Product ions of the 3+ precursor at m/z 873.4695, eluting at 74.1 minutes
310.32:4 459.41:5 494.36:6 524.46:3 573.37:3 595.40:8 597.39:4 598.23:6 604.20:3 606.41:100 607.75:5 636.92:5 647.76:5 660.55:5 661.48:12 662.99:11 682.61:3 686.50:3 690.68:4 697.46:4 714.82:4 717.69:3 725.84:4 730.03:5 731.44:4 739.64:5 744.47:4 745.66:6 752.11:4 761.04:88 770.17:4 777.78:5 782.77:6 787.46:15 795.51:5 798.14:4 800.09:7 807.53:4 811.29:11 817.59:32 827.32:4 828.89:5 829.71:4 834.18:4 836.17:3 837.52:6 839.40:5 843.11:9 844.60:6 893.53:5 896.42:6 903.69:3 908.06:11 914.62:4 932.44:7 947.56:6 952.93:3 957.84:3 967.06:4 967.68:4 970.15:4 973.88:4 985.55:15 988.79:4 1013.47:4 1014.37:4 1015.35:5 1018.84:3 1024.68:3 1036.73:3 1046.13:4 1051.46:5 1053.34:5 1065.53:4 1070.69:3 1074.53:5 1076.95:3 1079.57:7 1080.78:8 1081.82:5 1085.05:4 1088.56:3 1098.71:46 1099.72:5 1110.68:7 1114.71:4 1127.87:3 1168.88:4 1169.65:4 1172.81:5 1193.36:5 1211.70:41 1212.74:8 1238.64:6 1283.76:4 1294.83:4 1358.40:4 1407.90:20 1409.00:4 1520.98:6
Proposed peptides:
- ASILEEISAALPVLPPTEPLGGC[Carbamidomethyl]QR (very high, 99%)
Modifications: carbamidomethylation on C23
Precursor error: +3.1 ppm
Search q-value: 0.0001
Precursor neutral mass: 2617.387 Da
Peak identities: y11²⁺ = 606.41; y12²⁺ = 662.99; y14²⁺ = 761.04; y7 = 787.46; y15²⁺ = 817.59; b17-H2O²⁺ = 843.11; b9 = 914.62; b10 = 985.55; b11-H2O = 1080.78; b11-H2O+i = 1081.82; b11 = 1098.71; b11+i = 1099.72; y11 = 1211.70; y11+i = 1212.74; b13 = 1294.83; b14 = 1407.90; b14+i = 1409.00

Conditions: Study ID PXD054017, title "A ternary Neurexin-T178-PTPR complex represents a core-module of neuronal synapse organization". The study's record names Mus musculus and Rattus norvegicus. Brain or neuron membrane fractions solubilized in CL-91, affinity-purified, run briefly on SDS-PAGE, lanes cut in two sections, in-gel trypsin digest; nanoLC C18, acetic acid/acetonitrile gradient, Orbitrap Elite (CID top10) or Q Exactive HF-X (HCD top25), positive mode. Sample details: material: brain membrane fraction; treatment: control IgG affinity purification; method: Orbitrap Elite, CID top10. Proteolysis was carried out with trypsin. Fragmented by CID. Expect fragment mass errors of up to 0.5 m/z.